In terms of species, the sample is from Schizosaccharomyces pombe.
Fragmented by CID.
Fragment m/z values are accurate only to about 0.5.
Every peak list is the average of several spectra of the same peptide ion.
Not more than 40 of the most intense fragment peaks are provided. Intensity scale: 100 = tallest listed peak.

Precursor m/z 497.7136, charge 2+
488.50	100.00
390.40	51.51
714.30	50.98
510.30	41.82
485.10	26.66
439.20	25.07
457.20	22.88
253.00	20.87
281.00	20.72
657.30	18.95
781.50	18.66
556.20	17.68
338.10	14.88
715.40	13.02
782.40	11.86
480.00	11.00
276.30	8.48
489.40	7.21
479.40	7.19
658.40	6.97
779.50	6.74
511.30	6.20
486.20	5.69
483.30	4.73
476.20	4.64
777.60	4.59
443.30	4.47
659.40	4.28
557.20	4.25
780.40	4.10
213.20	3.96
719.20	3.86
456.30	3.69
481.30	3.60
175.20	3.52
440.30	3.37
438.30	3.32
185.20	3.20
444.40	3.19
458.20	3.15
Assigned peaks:
y1 175.20
y2 276.30
y3 439.20
y4 510.30
y5 657.30
y6 714.30
b2 281.00
b3 338.10
b4 485.10
b5 556.20
b6 719.20
a2 253.00
precursor-H2O^2 488.50
y3 iso1 440.30
b4 iso1 486.20
y4 iso1 511.30
b5 iso1 557.20
y5 iso1 658.40
y6 iso1 715.40
Peptide call: C(+39.99)HGFAYTR (confidence 99%)
Theoretical neutral mass: 993.4127 Da
Intensity explained: 68%
Order not fixed by the main ion series: C1-H2